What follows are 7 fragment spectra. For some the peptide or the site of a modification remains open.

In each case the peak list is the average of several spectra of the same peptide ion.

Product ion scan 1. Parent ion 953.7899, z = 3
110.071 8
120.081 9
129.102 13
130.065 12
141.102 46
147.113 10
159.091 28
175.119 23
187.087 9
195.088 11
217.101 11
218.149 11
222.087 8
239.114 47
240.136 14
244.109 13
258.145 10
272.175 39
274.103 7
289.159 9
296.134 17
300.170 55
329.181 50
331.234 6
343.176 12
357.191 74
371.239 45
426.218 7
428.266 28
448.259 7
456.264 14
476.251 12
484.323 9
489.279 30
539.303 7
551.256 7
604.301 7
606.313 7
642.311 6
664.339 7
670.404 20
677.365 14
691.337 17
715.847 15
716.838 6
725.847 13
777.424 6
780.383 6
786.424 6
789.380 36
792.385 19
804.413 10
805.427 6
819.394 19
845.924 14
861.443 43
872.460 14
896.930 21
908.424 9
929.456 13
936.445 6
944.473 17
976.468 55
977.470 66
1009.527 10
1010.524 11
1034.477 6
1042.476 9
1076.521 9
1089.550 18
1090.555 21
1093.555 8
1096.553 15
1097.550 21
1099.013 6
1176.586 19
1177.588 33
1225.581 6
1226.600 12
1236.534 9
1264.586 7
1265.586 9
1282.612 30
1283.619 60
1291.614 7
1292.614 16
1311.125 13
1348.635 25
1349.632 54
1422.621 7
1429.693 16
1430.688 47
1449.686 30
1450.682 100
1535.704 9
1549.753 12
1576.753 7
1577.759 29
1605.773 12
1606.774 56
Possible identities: {"THGPSALLTASGWQSTGMFHN[Deamidated]ASGMLAK": "99%"}
Modified residues: deamidation on N21 | Species: Escherichia coli
Peaks accounted for: immonium H at 110.07 | immonium F at 120.08 | y1-H2O at 129.10 | y1 at 147.11 | immonium W at 159.09 | y2 at 218.15 | b2 at 239.11 | internal N[Deamidated]AS at 274.10 | b3 at 296.13 | y3 at 331.23 | b6 at 551.26 | b7 at 664.34 | y7 at 677.37 | b8 at 777.42 | b16-H2O(2+) at 789.38 | y8 at 792.39 | y9 at 929.46 | b20(2+) at 1034.48 | y10 at 1076.52 | b12 at 1093.56 | y24-NH3(2+) at 1225.58 | y12 at 1264.59 | y12 M+1 at 1265.59 | y25(2+) at 1282.61 | y26(2+) at 1311.13 | b16-H2O at 1577.76

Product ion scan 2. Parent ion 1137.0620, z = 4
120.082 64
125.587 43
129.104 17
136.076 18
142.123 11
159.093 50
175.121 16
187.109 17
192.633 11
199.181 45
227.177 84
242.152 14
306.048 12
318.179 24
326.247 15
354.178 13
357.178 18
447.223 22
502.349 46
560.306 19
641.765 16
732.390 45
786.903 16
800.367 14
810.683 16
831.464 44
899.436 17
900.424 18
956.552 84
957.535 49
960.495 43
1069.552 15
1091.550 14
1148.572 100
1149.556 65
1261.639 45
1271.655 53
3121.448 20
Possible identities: {"SVIGNSEMVAVTYEGFTTDLSVGNTVLVDDGLIGMEVTAIEGNK": "60%"}
Peaks accounted for: immonium F at 120.08 | y1-H2O at 129.10 | immonium Y at 136.08 | b2 at 187.11 | internal LI-CO at 199.18 | internal LI at 227.18 | y3 at 318.18 | y4 at 447.22 | y5 at 560.31 | y7 at 732.39 | b8-H2O at 800.37 | y8 at 831.46 | b9-H2O at 899.44 | b9-NH3 at 900.42 | y9 at 960.50 | b11-H2O at 1069.55 | y10 at 1091.55 | y11 at 1148.57 | y12 at 1261.64

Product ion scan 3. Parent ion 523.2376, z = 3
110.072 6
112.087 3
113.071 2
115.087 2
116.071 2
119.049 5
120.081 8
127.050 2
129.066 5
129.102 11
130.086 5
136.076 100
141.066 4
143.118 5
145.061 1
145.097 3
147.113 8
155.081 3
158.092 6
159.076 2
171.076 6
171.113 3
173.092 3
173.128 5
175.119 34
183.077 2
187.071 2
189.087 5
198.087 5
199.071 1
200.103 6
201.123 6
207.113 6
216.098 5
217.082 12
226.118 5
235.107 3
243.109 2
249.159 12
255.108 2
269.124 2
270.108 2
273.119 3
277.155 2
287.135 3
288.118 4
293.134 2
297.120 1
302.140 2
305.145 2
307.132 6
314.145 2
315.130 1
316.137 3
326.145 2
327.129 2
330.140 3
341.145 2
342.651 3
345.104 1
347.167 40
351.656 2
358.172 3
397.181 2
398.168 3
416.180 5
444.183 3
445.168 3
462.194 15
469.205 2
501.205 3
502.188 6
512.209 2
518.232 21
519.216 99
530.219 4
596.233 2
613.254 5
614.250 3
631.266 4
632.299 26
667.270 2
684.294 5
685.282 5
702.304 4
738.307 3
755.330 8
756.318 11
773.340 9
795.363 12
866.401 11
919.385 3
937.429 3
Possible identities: {"TDAQNTAAYIGN[Deamidated]GDR": "99%"}
Modified residues: deamidation on N12 | Species: Escherichia coli
Peaks accounted for: immonium R-NH3 at 112.09 | immonium Y at 136.08 | internal IG-CO at 143.12 | internal TA-CO at 145.10 | internal TA-H2O at 155.08 | y1-NH3 at 158.09 | internal DA-CO at 159.08 | internal IG at 171.11 | internal TA at 173.09 | y1 at 175.12 | internal DA at 187.07 | a2 at 189.09 | internal NT-H2O at 198.09 | b2-H2O at 199.07 | internal AQ at 200.10 | internal AY-CO at 207.11 | internal NT at 216.10 | b2 at 217.08 | internal AY at 235.11 | internal QN at 243.11 | internal YI-CO at 249.16 | internal NTA-H2O at 269.12 | b3-H2O at 270.11 | y2-NH3 at 273.12 | internal YI at 277.16 | internal NTA at 287.14 | b3 at 288.12 | internal AQN at 314.15 | internal DAQ at 315.13 | y3-NH3 at 330.14 | internal GN[Deamidated]GD at 345.10 | y3 at 347.17 | internal NTAA at 358.17 | b4-H2O at 398.17 | b4 at 416.18 | y4-H2O at 444.18 | y4-NH3 at 445.17 | y4 at 462.19 | y5-H2O at 501.21 | y5-NH3 at 502.19 | b5-H2O at 512.21 | y5 at 519.22 | b5 at 530.22 | b6-H2O at 613.25 | b6-H2O M+1 at 614.25 | b6 at 631.27 | y6 at 632.30 | b7-H2O at 684.29 | b7-NH3 at 685.28 | b7 at 702.30 | b8-H2O at 755.33 | b8-NH3 at 756.32 | b8 at 773.34 | y7 at 795.36 | y8 at 866.40 | b9-NH3 at 919.39 | y9 at 937.43

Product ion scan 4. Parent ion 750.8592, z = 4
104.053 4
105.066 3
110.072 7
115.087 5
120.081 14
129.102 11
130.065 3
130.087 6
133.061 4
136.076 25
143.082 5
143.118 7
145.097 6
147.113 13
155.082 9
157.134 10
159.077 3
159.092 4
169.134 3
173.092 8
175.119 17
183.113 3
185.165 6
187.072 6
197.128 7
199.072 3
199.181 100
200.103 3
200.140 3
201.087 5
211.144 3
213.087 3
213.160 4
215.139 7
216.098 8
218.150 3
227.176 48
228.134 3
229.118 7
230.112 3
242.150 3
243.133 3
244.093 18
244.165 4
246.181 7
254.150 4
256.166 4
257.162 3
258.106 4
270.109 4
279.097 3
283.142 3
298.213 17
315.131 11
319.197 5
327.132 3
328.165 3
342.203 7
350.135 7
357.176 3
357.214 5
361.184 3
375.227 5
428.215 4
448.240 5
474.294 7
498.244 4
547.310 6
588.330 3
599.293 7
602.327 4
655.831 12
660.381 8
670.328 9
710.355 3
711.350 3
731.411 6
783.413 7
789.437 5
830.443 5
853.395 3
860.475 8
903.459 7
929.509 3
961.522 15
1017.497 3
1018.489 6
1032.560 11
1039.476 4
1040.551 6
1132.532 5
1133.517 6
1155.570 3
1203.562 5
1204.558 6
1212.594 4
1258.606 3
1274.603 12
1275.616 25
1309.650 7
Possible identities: {"TANSMNC[Carbamidomethyl]LTEALGLSQPGN[Deamidated]GSLLATHADR": "90%"}
Modified residues: carbamidomethylation on C7 and deamidation on N19 | Species: Escherichia coli
Peaks accounted for: immonium M at 104.05 | immonium H at 110.07 | a2 at 145.10 | b2-H2O at 155.08 | b2 at 173.09 | y1 at 175.12 | b3-NH3 at 270.11 | y3 at 361.18 | y4 at 498.24 | y5 at 599.29 | y6 at 670.33 | y14-H2O(2+) at 710.36 | y7 at 783.41 | y10 at 1040.55 | y11 at 1155.57 | y12 at 1212.59 | y13 at 1309.65

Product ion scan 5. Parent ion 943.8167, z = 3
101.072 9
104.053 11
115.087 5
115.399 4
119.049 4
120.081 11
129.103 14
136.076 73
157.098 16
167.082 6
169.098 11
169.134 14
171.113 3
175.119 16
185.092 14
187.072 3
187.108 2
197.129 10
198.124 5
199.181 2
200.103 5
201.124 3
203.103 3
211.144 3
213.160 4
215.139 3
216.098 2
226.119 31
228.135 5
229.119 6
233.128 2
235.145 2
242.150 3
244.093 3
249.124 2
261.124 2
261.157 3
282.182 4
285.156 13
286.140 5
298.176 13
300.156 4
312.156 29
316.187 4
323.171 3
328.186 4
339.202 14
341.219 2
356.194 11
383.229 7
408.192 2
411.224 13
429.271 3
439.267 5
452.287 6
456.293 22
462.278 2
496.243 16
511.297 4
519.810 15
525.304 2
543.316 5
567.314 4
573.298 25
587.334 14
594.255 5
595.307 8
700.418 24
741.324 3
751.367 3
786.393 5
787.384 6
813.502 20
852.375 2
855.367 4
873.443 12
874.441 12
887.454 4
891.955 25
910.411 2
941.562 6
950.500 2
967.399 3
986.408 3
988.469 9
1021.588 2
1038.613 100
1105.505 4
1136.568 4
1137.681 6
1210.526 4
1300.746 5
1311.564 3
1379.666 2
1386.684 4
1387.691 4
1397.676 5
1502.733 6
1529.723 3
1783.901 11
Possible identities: {"TTLLN[Deamidated]PYFGEFGGMYVPQILMPALR": "99%"}
Modified residues: deamidation on N5 | Species: Escherichia coli
Peaks accounted for: immonium Q at 101.07 | immonium M at 104.05 | immonium F at 120.08 | immonium Y at 136.08 | internal PA at 169.10 | internal VP-CO at 169.13 | y1 at 175.12 | b2-H2O at 185.09 | internal GE at 187.07 | internal VP at 197.13 | internal PQ-CO at 198.12 | internal LN[Deamidated]-CO at 201.12 | b2 at 203.10 | internal TL at 215.14 | internal PQ at 226.12 | internal LN[Deamidated] at 229.12 | internal PY-CO at 233.13 | internal QI at 242.15 | internal PY at 261.12 | internal PAL at 282.18 | b3-H2O at 298.18 | b3 at 316.19 | internal PQI at 339.20 | internal PYF at 408.19 | b4 at 429.27 | y4-NH3 at 439.27 | internal PQIL at 452.29 | y4 at 456.29 | y9-NH3(2+) at 511.30 | y9(2+) at 519.81 | y5 at 587.33 | internal PYFGE at 594.26 | y6 at 700.42 | internal PYFGEF at 741.32 | b7-NH3 at 787.38 | y7 at 813.50 | y8 at 941.56 | y9-NH3 at 1021.59 | y9 at 1038.61 | y10 at 1137.68 | y11 at 1300.75

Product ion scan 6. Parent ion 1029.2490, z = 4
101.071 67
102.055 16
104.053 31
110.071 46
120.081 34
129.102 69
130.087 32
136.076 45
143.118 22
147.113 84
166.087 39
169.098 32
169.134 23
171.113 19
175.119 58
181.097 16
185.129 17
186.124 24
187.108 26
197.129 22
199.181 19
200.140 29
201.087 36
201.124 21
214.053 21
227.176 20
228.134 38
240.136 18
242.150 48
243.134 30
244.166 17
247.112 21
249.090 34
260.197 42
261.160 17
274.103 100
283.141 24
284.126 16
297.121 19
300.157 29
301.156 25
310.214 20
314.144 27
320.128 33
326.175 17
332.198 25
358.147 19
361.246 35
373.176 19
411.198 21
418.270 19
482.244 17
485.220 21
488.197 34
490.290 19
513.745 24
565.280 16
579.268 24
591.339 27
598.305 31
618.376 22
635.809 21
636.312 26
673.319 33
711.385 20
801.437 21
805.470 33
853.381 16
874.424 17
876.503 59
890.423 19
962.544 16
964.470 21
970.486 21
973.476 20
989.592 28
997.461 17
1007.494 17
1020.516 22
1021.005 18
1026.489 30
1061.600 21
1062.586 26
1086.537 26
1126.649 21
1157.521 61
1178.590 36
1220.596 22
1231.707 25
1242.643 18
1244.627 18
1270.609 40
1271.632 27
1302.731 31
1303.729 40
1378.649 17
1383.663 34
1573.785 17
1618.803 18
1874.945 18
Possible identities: {"TGDVDGKPAAGGMLLQVM[Oxidation]PAQN[Deamidated]AQQDDFDHLATLTETIK": "95%"}
Modified residues: oxidation on M18 and deamidation on N22 | Species: Escherichia coli
Peaks accounted for: immonium Q at 101.07 | immonium E at 102.06 | immonium M at 104.05 | immonium H at 110.07 | immonium F at 120.08 | y1-H2O at 129.10 | y1-NH3 at 130.09 | y1 at 147.11 | internal PAA at 240.14 | y2 at 260.20 | b3 at 274.10 | internal DGK at 301.16 | y3 at 361.25 | b4 at 373.18 | internal PAAGGM at 485.22 | b5 at 488.20 | y4 at 490.29 | b12(2+) at 513.75 | b13(2+) at 579.27 | y5 at 591.34 | b14(2+) at 635.81 | b14(2+) M+1 at 636.31 | b7 at 673.32 | y7 at 805.47 | y8 at 876.50 | y17-H2O(2+) at 964.47 | y17(2+) at 973.48 | y9 at 989.59 | b12 at 1026.49 | y10 at 1126.65 | b13 at 1157.52 | b14 at 1270.61 | b14 M+1 at 1271.63 | y14 at 1618.80 | y16 at 1874.95

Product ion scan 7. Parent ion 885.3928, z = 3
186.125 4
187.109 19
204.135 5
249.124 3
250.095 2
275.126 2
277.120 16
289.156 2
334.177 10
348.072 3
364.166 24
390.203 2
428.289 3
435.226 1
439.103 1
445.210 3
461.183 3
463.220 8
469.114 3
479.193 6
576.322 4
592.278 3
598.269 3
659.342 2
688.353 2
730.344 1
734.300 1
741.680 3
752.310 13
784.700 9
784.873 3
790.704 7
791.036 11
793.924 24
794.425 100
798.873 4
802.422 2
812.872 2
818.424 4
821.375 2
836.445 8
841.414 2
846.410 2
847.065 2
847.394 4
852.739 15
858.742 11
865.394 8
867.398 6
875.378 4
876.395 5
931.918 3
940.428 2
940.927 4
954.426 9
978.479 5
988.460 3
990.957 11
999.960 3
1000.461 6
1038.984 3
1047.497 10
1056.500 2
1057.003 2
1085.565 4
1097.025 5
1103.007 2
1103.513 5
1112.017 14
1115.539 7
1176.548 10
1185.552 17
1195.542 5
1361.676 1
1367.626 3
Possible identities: {"SVFELT[Phospho]QQHHHDHLIC[Carbamidomethyl]LDC[Carbamidomethyl]GK": "99%"}
Modified residues: phosphorylation on T6, carbamidomethylation on C16 and carbamidomethylation on C19 | Species: Escherichia coli
Peaks accounted for: y2-H2O at 186.13 | b2 at 187.11 | y2 at 204.14 | internal FE-CO at 249.12 | internal HH at 275.13 | internal FE at 277.12 | b3 at 334.18 | y3 at 364.17 | internal FEL at 390.20 | a4 at 435.23 | b4-H2O at 445.21 | y4-H2O at 461.18 | b4 at 463.22 | y4 at 479.19 | y5 at 592.28 | b6-H3PO4 at 659.34 | y6-H2O at 734.30 | y6 at 752.31 | y13(2+) at 821.38 | b14-H3PO4(2+) at 846.41 | p-H3PO4(3+) at 852.74 | y7 at 865.39 | y14-H2O(2+) at 876.40 | y15-H2O(2+) at 940.43 | y15-NH3(2+) at 940.93 | y8 at 978.48 | y16-H3PO4(2+) at 990.96 | y17-H3PO4(2+) at 1047.50 | b18-H3PO4(2+) at 1097.03 | y18-H3PO4(2+) at 1112.02 | y9 at 1115.54 | y19-H3PO4(2+) at 1185.55 | y11 at 1367.63

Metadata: Source species: Escherichia coli. The data were collected using HCD fragmentation.